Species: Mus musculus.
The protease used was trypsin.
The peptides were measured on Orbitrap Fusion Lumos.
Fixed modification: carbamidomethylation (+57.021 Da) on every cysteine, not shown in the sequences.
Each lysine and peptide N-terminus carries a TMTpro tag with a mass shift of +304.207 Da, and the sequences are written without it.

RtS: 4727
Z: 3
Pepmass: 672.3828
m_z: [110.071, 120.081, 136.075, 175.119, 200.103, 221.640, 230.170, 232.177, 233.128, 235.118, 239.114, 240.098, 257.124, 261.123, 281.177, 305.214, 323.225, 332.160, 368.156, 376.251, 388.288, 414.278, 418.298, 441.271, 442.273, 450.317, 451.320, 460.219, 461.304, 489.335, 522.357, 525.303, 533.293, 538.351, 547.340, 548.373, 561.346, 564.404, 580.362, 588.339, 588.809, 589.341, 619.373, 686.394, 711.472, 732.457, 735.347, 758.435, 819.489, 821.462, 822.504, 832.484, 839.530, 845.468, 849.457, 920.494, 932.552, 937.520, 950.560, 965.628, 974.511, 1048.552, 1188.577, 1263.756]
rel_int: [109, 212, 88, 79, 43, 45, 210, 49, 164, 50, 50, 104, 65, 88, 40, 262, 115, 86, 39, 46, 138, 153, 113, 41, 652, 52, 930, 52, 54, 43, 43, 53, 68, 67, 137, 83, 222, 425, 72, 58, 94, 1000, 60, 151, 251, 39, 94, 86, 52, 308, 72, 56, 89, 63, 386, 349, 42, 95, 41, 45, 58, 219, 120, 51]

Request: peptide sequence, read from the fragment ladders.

In neutral form, the 3+ precursor at m/z 672.3828 has a mass of 2014.127 Da.

y series, C-terminal residue first, counted from water plus a proton (19.018):
y1 451.320: +432.302 = K(+304.21)
y2 564.404: +113.084 = L/I
y3 711.472: +147.068 = F
y4 839.530: +128.058 = Q
What remains between the final y ion and the whole peptide (MH+)? 1175.60 = a gap (residues unknown)

b ions: N-terminus first, starting mass one proton (1.007):
b1 442.273: +441.266 = H with the terminal +304.21
b2 589.341: +147.068 = F
b3 686.394: +97.053 = P
b4 849.457: +163.063 = Y
b5 920.494: +71.037 = A
b6 1048.552: +128.058 = Q

From b 1048.552, y 839.530 and the neutral mass: 128.06 = Q

HFPYAQQQFLK matches; calculated mass 2014.129 Da. These steps cannot tell L from I.

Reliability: confident
Annotation: b2 = 589.34, y1 = 451.32, b1 = 442.27, y2 = 564.40, b4 = 849.46, b5 = 920.49, a4 = 821.46, tag ion = 305.21, y3 = 711.47, a2 = 561.35, b6 = 1048.55, Imm-F = 120.08, int PY-CO = 233.13, a1 = 414.28, b3 = 686.39, Imm-H = 110.07, b7++ = 588.81, y4 = 839.53, int PY = 261.12, Imm-Y = 136.08, int PYA = 332.16, y4-NH3 = 822.50, int QQ = 257.12, int PYAQ = 460.22, b1++ = 221.64, int AQ = 200.10, y5-NH3 = 950.56